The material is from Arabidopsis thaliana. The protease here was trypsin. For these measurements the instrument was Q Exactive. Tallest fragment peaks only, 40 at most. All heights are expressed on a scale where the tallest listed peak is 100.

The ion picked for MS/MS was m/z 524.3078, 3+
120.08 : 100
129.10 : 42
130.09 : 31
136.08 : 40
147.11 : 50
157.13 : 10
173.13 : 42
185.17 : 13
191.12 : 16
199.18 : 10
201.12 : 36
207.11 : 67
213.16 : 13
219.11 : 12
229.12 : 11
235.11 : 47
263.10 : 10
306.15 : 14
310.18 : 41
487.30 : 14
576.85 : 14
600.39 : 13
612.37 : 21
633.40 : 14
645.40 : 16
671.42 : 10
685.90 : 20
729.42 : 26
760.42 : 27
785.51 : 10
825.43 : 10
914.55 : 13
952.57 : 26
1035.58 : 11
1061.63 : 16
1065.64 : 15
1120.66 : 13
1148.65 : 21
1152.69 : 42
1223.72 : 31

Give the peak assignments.
147.11,y1
310.18,y2
633.40,y5
952.57,y7
1065.64,y8
1152.69,y9
576.85,y9++
1223.72,y10
612.37,y10++
685.90,y11++
729.42,y12++
201.12,b2
1148.65,b10
129.10,y1-H2O
130.09,y1-NH3
173.13,a2
1120.66,a10
191.12,int. FA-CO
207.11,int. SF-CO
219.11,int. FA
235.11,int. SF
306.15,int. SFA
120.08,imm. F
136.08,imm. Y

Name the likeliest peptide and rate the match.
ISFASLYRPLLYK
Reliability: near certain

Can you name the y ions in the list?
y1, y2, y5, y7, y8, y9, y10, y11 and y12.